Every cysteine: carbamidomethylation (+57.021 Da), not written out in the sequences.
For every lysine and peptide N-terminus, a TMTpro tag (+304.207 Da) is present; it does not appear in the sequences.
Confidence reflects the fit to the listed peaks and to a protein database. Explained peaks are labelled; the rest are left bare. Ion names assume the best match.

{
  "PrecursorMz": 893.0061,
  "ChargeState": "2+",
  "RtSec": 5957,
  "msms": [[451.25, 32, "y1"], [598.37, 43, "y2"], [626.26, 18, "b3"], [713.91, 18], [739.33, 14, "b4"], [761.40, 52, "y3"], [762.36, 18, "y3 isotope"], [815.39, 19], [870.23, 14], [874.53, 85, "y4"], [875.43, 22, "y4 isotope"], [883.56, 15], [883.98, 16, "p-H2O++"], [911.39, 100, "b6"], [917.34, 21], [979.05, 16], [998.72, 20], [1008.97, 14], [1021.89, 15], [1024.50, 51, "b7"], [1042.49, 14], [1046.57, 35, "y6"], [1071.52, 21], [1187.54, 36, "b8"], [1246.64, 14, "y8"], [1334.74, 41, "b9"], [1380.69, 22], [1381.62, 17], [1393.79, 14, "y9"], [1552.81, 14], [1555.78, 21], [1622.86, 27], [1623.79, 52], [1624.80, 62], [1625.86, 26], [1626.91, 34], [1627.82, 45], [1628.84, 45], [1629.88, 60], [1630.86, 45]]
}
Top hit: SFSLGDIYFK
Confidence: 99%
Other possibilities: n/a
Modifications: only the fixed ones; Calculated mass: 1784.0006 Da; Mass error: -1.6 ppm; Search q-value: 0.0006; Precursor neutral mass: 1783.998 Da; Stretches of unproven order: G5-D6

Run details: Biological source: Macaca mulatta. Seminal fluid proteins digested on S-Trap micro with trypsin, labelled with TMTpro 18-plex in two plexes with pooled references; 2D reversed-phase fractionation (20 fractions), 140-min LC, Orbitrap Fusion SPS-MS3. Sample details: run type: fraction series; material: seminal fluid; mixed conditions: pre-THC, moderate THC, heavy THC and post-discontinuation samples plus pooled reference. The sample was digested using trypsin. The spectra were recorded on Orbitrap Fusion. MS2 resolution: low (0.5 m/z tolerance).